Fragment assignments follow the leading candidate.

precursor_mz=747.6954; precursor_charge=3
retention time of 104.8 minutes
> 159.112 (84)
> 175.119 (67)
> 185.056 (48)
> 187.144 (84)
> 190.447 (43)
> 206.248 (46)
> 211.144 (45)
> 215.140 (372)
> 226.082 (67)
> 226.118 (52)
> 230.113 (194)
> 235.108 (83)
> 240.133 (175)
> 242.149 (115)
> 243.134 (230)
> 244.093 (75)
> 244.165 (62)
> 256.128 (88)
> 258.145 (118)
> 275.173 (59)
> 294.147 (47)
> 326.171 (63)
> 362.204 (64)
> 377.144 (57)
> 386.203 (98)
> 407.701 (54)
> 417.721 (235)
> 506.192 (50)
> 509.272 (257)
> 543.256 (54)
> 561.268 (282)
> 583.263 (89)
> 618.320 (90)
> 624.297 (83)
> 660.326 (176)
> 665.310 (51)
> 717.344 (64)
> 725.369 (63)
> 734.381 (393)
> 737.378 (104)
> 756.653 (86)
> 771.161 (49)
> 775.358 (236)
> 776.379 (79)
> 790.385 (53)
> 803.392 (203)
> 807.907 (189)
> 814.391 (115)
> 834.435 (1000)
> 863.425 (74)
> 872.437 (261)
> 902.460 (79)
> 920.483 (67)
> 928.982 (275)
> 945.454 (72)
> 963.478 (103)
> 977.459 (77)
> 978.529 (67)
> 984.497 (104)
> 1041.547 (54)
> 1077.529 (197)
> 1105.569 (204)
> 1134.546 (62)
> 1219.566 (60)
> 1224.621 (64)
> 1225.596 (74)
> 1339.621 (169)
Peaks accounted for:
275.173,y2
362.204,y3
509.272,y4
624.297,y5
737.378,y6
834.435,y7
417.721,y7^2
963.478,y8
1077.529,y9
1339.621,y11
243.134,b2
803.392,b8
902.460,b9
258.145,y2-17
215.140,a2
256.128,internal PAS
326.171,internal PLD
377.144,internal DFN
506.192,internal DFNE
561.268,internal PASSFA
Sequence: LEPASSFAVDFNEPLDFSQK (confidence 99%)
Modified residues: none
Theoretical neutral mass: 2240.0637 Da
Intensity explained: 45%
Backbone bonds with an ion: 11 of 19
Precursor neutral mass: 2240.064 Da
Order taken from the database: L1-E2, P3-A8, D10-F11, Q19-K20

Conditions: Sample source (organism): Homo sapiens. Sample details: strain: U2OS; treatment: untreated; time: 0 h; extract: His10-SUMO-2 conjugate purification (denaturing). Digestion protease: trypsin. Precursors were fragmented using HCD.